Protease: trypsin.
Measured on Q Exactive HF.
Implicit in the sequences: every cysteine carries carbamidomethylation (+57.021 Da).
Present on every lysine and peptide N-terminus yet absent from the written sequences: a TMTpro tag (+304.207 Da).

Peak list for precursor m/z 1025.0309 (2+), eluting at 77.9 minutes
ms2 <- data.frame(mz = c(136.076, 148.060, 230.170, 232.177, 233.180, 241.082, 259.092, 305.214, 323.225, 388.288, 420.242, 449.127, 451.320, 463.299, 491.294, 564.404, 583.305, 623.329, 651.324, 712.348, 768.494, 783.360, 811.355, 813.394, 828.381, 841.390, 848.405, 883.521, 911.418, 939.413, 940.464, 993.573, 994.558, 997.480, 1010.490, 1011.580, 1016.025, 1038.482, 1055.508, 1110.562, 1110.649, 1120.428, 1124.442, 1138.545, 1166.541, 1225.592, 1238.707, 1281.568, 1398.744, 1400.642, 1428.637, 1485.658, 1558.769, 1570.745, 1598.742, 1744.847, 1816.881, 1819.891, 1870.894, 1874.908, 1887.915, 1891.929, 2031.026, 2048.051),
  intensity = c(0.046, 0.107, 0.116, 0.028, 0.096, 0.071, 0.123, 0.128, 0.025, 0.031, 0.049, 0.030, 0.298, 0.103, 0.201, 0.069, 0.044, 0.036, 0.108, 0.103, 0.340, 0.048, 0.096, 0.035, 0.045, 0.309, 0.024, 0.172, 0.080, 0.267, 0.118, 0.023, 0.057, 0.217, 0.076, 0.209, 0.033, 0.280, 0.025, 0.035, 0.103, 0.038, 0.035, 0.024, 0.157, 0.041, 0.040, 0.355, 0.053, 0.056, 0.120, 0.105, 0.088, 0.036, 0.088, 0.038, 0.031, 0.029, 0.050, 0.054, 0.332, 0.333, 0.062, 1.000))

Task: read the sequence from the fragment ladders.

Converting the precursor at m/z 1025.0309 (2+) to neutral mass gives 2048.047 Da.

From a start of water plus a proton (19.018), the y ions read from the C-terminal end:
y1 451.320: +432.302 = K(+304.21)
y2 564.404: +113.084 = L/I
y4 768.494: +204.090 = perhaps F + G (order unknown)
y5 883.521: +115.027 = D
y6 1011.580: +128.059 = Q
y7 1110.649: +99.069 = V
y8 1238.707: +128.058 = Q
y9 1398.744: +160.037 = C(+57.02)
y10 1558.769: +160.025 = C(+57.02)
From the last y ion to the whole peptide (MH+): 490.29 = W with the terminal +304.21

Stepping through the b ions from the N-terminus, beginning from a proton (1.007):
b1 491.294: +490.287 = W with the terminal +304.21
b2 651.324: +160.030 = C(+57.02)
b3 811.355: +160.031 = C(+57.02)
b4 939.413: +128.058 = Q
b5 1038.482: +99.069 = V
b6 1166.541: +128.059 = Q
b7 1281.568: +115.027 = D
b8 1428.637: +147.069 = F
b9 1485.658: +57.021 = G
b10 1598.742: +113.084 = L/I
From the end of the b ladder to the whole peptide (MH+, less water): 432.30 = K(+304.21)

The match is WCCQVQDFGLK (calculated mass 2048.047 Da). The steps do not tell L from I, so the letters chosen there are not shown by the ladders.

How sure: 0.99
Labelled peaks: tag ion = 305.214; int CCQ = 449.127; y1 = 451.320; a1 = 463.299; b1 = 491.294; y2 = 564.404; a2 = 623.329; b2 = 651.324; y4 = 768.494; a3 = 783.360; b3 = 811.355; y5 = 883.521; a4 = 911.418; b4 = 939.413; y6-18 = 993.573; y6-17 = 994.558; a5 = 1010.490; y6 = 1011.580; parent-18(2+) = 1016.025; b5 = 1038.482; y7 = 1110.649; a6 = 1138.545; b6 = 1166.541; y8 = 1238.707; b7 = 1281.568; y9 = 1398.744; a8 = 1400.642; b8 = 1428.637; b9 = 1485.658; y10 = 1558.769; a10 = 1570.745; b10 = 1598.742